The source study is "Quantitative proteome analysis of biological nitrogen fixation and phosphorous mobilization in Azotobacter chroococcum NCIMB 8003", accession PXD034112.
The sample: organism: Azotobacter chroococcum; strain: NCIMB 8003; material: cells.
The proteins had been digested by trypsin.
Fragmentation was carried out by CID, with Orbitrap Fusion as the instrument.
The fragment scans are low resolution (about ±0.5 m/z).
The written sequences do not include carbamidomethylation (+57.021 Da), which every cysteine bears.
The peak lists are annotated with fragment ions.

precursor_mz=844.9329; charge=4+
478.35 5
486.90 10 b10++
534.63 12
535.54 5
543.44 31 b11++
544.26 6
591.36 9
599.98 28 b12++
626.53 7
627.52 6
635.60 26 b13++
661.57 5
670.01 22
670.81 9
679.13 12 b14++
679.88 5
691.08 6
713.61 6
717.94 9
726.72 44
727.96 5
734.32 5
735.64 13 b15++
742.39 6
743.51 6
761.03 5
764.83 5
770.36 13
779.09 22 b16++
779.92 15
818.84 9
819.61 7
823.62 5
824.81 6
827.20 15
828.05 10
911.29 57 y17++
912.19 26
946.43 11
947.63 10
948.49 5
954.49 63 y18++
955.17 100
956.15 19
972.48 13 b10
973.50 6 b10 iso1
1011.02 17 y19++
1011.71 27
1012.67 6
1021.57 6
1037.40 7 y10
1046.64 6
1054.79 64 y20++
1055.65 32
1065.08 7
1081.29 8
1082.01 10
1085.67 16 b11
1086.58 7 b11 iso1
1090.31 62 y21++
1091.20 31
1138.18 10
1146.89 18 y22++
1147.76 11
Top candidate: AQEDKSNAGALIASLSNPWGETVPADKGTTGYK (prob. 90%)
Modifications: none
Calculated monoisotopic mass: 3375.6583 Da
Mass error: +13.1 ppm
Share of listed intensity explained: 44%
Cleavages seen: 8 of 32
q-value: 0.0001
Neutral mass: 3375.702 Da